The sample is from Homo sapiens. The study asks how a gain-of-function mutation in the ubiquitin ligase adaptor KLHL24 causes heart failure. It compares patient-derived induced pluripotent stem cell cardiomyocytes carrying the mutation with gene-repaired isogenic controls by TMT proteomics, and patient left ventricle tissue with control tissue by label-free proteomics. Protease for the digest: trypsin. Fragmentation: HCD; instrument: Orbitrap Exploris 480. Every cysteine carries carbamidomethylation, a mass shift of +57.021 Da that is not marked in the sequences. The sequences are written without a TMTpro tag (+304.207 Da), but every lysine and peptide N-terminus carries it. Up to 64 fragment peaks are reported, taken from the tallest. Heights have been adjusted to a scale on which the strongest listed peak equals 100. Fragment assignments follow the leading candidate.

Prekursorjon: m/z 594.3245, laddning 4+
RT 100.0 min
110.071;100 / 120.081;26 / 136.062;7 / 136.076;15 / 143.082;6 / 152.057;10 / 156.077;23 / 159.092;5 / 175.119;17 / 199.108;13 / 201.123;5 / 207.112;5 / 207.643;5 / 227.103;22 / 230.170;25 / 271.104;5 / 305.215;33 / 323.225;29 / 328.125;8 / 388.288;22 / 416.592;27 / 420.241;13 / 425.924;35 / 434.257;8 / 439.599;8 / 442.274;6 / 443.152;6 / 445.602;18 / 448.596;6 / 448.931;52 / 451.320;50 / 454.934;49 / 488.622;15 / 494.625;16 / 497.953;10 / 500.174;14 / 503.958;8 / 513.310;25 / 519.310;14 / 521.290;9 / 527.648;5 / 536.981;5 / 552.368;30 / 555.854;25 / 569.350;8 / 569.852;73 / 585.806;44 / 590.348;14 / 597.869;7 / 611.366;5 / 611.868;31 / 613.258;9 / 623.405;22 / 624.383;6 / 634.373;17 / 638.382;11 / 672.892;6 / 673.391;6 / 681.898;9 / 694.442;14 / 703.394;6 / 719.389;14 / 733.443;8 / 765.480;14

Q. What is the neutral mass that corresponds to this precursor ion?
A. In daltons, 2373.269, from (m/z − 1.00728) × 4.

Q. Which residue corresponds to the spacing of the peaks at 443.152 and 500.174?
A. A difference of 57.022 is observed; it matches glycine (G), residue mass 57.021.

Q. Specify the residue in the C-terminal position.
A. H (histidine).

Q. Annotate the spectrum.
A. 156.08 -> y1 +H | 271.10 -> y2 +D | 328.13 -> y3 +G | 443.15 -> y4 +D | 500.17 -> y5 +G | 613.26 -> y6 +L | 420.24 -> b1 +D | 519.31 -> b2 +V | 590.35 -> b3 +A | 719.39 -> b4 +E | 611.87 -> b6++ +AK | 110.07 -> immonium H | 305.22 -> intact tag

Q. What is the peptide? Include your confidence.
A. DVAEAKPELSLLGDGDH - 0.99

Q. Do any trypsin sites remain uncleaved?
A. Missed sites: 0.

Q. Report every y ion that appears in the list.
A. y1, y2, y3, y4, y5 and y6.

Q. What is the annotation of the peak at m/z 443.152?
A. The annotation at m/z 443.152 is y4, which stands for the last 4 residues (DGDH), charge 1+.